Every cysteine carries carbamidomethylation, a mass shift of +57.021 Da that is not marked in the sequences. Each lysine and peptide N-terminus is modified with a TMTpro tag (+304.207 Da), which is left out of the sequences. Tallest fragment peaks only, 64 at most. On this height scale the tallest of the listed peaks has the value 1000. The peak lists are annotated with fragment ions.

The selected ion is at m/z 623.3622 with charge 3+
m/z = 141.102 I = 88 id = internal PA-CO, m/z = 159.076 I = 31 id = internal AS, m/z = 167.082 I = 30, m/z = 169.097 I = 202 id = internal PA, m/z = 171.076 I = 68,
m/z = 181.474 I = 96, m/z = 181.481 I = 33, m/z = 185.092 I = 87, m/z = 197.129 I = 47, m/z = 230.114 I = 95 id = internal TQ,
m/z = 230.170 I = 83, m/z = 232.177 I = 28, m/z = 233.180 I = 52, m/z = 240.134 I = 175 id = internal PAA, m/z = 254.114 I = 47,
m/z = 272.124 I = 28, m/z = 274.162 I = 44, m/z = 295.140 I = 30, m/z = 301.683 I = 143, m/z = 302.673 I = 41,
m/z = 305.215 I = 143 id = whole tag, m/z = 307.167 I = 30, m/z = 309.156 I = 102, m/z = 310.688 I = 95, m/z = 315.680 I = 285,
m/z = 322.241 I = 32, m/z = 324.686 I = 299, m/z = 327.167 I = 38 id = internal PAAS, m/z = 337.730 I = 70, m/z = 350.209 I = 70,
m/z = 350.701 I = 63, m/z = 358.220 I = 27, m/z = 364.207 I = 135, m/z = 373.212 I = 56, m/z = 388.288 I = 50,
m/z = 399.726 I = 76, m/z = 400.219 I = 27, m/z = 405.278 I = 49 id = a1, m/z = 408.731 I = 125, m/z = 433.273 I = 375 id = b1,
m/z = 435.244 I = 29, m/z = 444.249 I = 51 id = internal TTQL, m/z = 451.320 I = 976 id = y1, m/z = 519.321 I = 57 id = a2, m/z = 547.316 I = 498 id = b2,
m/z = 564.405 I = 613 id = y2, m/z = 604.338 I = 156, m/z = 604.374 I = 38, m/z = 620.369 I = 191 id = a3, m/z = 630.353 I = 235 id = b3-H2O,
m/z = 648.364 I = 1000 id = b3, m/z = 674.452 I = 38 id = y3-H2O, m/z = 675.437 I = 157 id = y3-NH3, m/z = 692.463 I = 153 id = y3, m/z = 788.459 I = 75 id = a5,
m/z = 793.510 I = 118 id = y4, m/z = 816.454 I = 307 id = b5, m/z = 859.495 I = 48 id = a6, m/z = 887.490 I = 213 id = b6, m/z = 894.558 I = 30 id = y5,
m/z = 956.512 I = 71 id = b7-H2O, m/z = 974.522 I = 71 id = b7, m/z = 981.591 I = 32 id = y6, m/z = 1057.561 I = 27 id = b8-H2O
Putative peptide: QNTPAASTTQLK
Match confidence: 0.99
Modifications: only the fixed ones | Molecular formula: C68[13C]14H140N18[15N]4O26 | Error: -0.7 ppm | Matched intensity: 70% | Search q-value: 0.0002 | Organism: Mus musculus | Measured neutral mass: 1867.065 Da | Order not fixed by the main ion series: P4-A5

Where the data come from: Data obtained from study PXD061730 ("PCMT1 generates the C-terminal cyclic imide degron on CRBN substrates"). Organisms in this study: Homo sapiens and Mus musculus. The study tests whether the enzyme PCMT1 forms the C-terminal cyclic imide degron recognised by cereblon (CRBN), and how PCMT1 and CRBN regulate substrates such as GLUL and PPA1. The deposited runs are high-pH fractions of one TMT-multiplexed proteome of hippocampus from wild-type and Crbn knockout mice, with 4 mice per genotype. The sample: run type: fraction series; material: hippocampus; tmt channels: wild type and Crbn knockout mice (4 each); fraction: 10. Digestion was done with trypsin. Fragmentation: HCD; instrument: Orbitrap Eclipse.